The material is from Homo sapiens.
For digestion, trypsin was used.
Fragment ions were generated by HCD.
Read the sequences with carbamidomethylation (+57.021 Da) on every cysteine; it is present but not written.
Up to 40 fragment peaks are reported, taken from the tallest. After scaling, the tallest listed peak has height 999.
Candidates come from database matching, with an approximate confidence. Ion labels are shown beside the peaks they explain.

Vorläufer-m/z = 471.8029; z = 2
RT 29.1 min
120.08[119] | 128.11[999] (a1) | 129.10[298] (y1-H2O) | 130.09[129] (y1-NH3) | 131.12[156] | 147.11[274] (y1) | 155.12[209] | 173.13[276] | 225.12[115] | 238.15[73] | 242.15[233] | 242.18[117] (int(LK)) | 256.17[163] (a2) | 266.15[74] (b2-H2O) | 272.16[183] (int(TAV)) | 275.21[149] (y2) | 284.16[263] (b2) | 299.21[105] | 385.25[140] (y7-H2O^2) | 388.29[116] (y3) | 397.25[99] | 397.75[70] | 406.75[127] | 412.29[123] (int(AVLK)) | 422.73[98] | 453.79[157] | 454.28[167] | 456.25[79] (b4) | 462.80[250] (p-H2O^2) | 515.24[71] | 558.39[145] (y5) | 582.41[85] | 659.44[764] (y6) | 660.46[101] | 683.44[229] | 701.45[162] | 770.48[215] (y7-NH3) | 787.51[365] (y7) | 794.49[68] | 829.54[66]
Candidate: [Acetyl]-LQTAVLKK - very high
Organism: Homo sapiens
Residues the ladder does not order: none